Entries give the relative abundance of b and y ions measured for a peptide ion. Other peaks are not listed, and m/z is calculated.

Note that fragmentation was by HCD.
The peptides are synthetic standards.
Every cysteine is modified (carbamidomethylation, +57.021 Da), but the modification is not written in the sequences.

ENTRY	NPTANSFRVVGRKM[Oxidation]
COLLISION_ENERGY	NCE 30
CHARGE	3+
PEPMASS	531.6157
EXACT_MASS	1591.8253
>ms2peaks
212.103[0.208] = b2+
313.151[0.028] = b3+
431.258[0.028] = y7++
504.792[0.167] = y8++
507.271[0.097] = y4+
548.308[0.361] = y9++
605.330[0.611] = y10++
606.339[0.139] = y5+
640.848[0.958] = y11++
650.349[0.056] = b12++
691.372[1.000] = y12++
705.408[0.042] = y6+
739.898[0.208] = y13++
//

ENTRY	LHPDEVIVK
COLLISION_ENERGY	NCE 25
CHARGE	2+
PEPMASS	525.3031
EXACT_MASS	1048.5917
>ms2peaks
147.113[0.020] = y1+
246.181[0.020] = y2+
251.150[0.670] = b2+
359.265[0.010] = y3+
468.761[0.130] = y8++
587.376[0.020] = y5+
691.341[0.010] = b6+
799.456[1.000] = y7+
804.425[0.030] = b7+
903.493[0.010] = b8+
//

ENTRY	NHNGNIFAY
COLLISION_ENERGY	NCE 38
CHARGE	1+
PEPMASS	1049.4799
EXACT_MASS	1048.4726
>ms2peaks
252.109[1.000] = b2+
366.152[0.120] = b3+
423.173[0.180] = b4+
537.216[0.290] = b5+
650.300[0.060] = b6+
//

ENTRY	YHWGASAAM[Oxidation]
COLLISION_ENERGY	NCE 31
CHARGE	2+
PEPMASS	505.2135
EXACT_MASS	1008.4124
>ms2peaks
166.053[1.000] = y1+
237.090[0.430] = y2+
301.130[0.300] = b2+
308.127[0.030] = y3+
395.159[0.040] = y4+
487.209[0.130] = b3+
615.267[0.100] = b5+
702.299[0.060] = b6+
773.337[0.240] = b7+
844.374[0.310] = b8+
//